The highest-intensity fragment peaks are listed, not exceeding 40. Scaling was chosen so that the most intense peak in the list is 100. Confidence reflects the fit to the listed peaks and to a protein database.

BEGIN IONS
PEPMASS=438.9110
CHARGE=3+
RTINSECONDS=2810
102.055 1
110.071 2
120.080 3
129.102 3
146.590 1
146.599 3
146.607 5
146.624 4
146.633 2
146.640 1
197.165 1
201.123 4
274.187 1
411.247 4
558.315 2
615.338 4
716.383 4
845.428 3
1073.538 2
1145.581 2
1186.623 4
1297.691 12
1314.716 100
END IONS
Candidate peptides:
- KLDIETGFHRV (confidence 99%)
Modified residues: none | Formula: C59H95N17O17 | Calculated monoisotopic mass: 1313.7092 Da | Precursor mass error: +1.5 ppm | Explained intensity: 78% | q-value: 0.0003 | Protein's organism: Homo sapiens | Measured neutral mass: 1313.711 Da
Ion assignments: y2+ (274.19) | y3+ (411.25) | y4+ (558.32) | y5+ (615.34) | y6+ (716.38) | y7+ (845.43) | y9+ (1073.54) | y10+ (1186.62) | parent+ (1314.72) | imm. E (102.06) | imm. H (110.07) | imm. F (120.08)

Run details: Biological source: Homo sapiens. Protease: none. MS instrument: Orbitrap Fusion.